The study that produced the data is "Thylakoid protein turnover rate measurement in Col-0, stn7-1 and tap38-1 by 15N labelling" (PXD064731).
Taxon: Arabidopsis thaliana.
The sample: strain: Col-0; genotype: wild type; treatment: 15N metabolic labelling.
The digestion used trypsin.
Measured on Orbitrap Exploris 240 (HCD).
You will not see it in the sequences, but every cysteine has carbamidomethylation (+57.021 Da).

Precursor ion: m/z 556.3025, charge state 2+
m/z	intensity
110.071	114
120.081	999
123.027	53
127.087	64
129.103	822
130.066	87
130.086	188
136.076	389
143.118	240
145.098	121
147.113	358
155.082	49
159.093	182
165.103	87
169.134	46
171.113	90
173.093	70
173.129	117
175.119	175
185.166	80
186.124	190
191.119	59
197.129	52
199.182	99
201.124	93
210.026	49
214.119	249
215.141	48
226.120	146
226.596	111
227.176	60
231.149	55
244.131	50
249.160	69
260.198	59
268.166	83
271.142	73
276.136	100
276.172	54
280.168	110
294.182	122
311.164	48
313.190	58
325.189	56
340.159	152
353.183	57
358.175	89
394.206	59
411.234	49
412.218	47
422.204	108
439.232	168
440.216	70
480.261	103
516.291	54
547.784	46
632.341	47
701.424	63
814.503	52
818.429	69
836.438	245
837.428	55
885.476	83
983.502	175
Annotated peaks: 120.081 is immonium F; 129.103 is y1-H2O; 130.086 is y1-NH3; 147.113 is y1; 159.093 is immonium W; 276.172 is b2; 294.182 is y2; 480.261 is y3; 547.784 is prec-NH3^2; 632.341 is b6; 818.429 is b7; 836.438 is y7; 983.502 is y8
Plausible peptides:
- KFGEAVWFK (98%)
Modified residues: none; Theoretical neutral mass: 1110.5862 Da; Precursor mass error: +3.8 ppm; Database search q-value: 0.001; Specificity: one end was not made by the enzyme; Residues whose order the peaks leave open: G3-V6